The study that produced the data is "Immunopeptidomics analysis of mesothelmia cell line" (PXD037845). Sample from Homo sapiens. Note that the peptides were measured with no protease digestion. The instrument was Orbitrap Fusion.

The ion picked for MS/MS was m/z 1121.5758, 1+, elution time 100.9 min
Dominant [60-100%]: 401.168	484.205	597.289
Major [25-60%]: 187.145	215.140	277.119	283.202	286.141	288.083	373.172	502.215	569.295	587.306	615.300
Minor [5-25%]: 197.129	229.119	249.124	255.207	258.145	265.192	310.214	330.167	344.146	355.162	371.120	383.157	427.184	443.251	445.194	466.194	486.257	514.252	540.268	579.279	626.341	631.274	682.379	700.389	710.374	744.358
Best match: LTIDDGIFEV (confidence 0.90)
Mass error: +3.0 ppm
Cleavages seen: 3 of 9
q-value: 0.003
Precursor neutral mass: 1120.569 Da
Residues the ladder does not order: L1-T2, I3-D4, D5-G6, I7-V10
Ions assigned: a2 at 187.15; b2 at 215.14; y2-H2O at 229.12; int DGI at 286.14; int DDG at 288.08; int TID at 330.17; int IDD at 344.15; int IDDG at 401.17; b4 at 443.25; int TIDD at 445.19; b5-H2O at 540.27; a6 at 587.31; b6-H2O at 597.29; b6 at 615.30; b7-H2O at 710.37